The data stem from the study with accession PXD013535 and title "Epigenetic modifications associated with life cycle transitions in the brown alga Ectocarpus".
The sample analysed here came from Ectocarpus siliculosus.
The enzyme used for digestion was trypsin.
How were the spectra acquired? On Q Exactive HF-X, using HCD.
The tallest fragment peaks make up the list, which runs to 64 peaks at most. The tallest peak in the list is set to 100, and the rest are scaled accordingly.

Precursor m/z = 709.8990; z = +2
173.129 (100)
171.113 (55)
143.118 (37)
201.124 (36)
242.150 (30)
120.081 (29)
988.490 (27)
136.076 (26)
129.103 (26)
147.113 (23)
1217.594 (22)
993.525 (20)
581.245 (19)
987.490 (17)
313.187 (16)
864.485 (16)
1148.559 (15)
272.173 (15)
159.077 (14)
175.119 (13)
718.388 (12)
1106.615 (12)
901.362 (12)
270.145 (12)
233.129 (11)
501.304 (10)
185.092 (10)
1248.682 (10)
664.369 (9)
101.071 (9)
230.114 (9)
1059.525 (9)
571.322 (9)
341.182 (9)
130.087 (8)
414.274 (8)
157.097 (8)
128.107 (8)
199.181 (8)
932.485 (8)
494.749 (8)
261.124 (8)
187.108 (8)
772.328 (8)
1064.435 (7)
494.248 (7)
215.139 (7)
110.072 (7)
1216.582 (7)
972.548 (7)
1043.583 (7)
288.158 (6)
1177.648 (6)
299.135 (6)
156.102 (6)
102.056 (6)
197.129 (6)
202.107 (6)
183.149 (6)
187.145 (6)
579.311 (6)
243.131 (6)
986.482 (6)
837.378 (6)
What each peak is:
ion	m/z
y1 +K	147.113
y4 +GPI	414.274
y5 +S	501.304
y6 +Y	664.369
y8 +SL	864.485
y9 +E	993.525
y10 +L	1106.615
y11 +A	1177.648
y12 +A	1248.682
b2 +AV	171.113
b3 +A	242.150
b4 +A	313.187
y1-H2O	129.103
y1-NH3	130.087
a2	143.118
immonium E	102.056
immonium Y	136.076
Ranked matches:
1. AVAALESLYSGPIK 99%
Elemental formula: C65H107N15O20 | Theoretical neutral mass: 1417.7817 Da | Share of listed intensity explained: 35% | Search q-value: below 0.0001